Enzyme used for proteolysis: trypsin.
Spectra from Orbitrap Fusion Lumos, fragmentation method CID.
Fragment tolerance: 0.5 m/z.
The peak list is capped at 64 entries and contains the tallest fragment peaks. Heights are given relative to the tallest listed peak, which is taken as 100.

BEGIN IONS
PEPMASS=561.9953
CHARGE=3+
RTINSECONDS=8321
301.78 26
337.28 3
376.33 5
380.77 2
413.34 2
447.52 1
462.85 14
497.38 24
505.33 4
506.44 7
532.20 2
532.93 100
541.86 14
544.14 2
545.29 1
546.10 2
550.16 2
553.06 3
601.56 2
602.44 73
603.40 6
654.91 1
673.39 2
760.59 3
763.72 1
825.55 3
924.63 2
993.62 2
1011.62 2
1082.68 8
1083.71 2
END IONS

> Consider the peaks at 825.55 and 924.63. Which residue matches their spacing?
The observed gap, 99.08, agrees with the residue mass of valine (V), 99.07.

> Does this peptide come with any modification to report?
Yes: a TMT 6/10/11-plex tag on the N-terminus and a TMT 6/10/11-plex tag on K11.

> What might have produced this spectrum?
(tmt)-LTFYAVSAPEK(tmt) - 99%

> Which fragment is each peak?
b8-18^2 at 532.93; y3 at 602.44; y3^2 at 301.78; b7-18^2 at 497.38; b6^2 at 462.85; b8^2 at 541.86; b8 at 1082.68; b7^2 at 506.44; y3 M+1 at 603.40; y1 at 376.33; y2 at 505.33; y4^2 at 337.28; y5 at 760.59; b5 at 825.55; b6 at 924.63; b7 at 1011.62; b8 M+1 at 1083.71

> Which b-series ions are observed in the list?
b5, b6, b7 and b8.

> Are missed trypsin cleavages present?
No.

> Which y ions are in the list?
y1, y2, y3, y4 and y5.